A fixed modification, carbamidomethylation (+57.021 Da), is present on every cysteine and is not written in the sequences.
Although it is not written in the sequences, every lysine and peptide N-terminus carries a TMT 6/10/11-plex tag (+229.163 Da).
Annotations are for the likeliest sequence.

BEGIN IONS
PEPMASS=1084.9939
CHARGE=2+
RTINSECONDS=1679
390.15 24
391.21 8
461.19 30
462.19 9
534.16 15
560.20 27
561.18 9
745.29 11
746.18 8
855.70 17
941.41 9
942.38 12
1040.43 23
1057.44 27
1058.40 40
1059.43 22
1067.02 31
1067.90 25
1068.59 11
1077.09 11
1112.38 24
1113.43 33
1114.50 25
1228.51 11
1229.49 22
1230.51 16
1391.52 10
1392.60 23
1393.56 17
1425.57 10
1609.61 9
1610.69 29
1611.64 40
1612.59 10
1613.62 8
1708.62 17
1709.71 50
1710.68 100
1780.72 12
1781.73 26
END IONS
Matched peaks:
1611.64: y14
461.19: b2
1057.44: y9
560.20: y4
1112.38: b8
390.15: b1
1040.43: y9-NH3
1708.62: y15
942.38: y8-H2O
1228.51: y11
745.29: y6
1612.59: y14 iso1
1391.52: y12
1609.61: b13
561.18: y4 iso1
462.19: b2 iso1
941.41: b6
391.21: b1 iso1
Call: CAPGYYGNPSQGQPCQR
Confidence: very high
Modifications: only the fixed ones; Calculated mass: 2167.9730 Da; Precursor error: +0.1 ppm; Matched intensity: 36%; Backbone bonds with an ion: 8 of 16; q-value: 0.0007; Protein match: Basement membrane-specific heparan sulfate proteoglycan core protein (HSPG2, P98160); Position in protein: 1249-1265; Observed mass: 2167.973 Da; Order not fixed by the main ion series: G4-Y5, G7-N8, P9-Q11, G12-Q13, P14-R17

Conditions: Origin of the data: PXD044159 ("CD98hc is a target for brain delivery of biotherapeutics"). Species: Homo sapiens. Digestion enzyme: trypsin. Spectra were recorded on Orbitrap Fusion using CID fragmentation. The fragment scans are low resolution (about ±0.5 m/z).